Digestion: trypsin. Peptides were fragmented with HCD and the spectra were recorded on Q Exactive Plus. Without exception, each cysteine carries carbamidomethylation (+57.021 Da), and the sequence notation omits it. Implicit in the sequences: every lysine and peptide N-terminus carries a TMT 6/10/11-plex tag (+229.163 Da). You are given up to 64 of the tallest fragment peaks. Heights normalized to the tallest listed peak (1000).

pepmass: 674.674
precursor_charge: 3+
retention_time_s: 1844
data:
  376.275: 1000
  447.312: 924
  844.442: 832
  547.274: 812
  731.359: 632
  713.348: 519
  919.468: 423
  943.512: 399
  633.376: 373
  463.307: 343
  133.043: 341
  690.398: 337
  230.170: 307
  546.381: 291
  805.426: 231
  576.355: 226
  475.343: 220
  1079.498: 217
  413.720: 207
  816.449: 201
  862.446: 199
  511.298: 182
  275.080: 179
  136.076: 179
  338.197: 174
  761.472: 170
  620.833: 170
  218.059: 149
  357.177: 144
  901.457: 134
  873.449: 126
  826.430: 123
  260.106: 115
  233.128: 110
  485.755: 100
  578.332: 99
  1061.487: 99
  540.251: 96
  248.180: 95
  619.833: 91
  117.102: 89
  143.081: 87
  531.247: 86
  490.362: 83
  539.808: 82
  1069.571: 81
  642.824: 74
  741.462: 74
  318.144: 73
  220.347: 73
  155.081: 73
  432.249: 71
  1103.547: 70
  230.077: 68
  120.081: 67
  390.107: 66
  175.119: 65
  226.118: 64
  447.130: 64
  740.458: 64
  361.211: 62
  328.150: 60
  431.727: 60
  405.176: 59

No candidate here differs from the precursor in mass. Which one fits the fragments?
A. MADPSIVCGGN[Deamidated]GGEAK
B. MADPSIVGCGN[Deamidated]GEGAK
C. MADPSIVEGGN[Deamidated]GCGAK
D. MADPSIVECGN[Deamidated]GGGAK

Answer A: MADPSIVCGGN[Deamidated]GGEAK. The counts of b and y ions that match are 18 for A, 15 for B, 10 for C and 10 for D.

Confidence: almost certain, 99%
Fragment ions: 376.275 is y1, 447.312 is y2, 844.442 is b6, 547.274 is b3, 731.359 is b5, 713.348 is b5-H2O, 919.468 is y8, 943.512 is b7, 633.376 is y4, 133.043 is C(cam) immonium, 690.398 is y5, 230.170 is whole tag, 805.426 is y6, 576.355 is y3, 1079.498 is y9, 816.449 is a6, 862.446 is y7, 275.080 is internal-CGG, 218.059 is internal-CG, 901.457 is y8-H2O, 826.430 is b6-H2O, 260.106 is internal-VC, 1061.487 is y9-H2O, 540.251 is y9(2+), 531.247 is y9-H2O(2+), 432.249 is b2, 1103.547 is b8, 230.077 is internal-GGN[Deamidated], 390.107 is internal-CGGN[Deamidated], 361.211 is b1, 431.727 is y7(2+)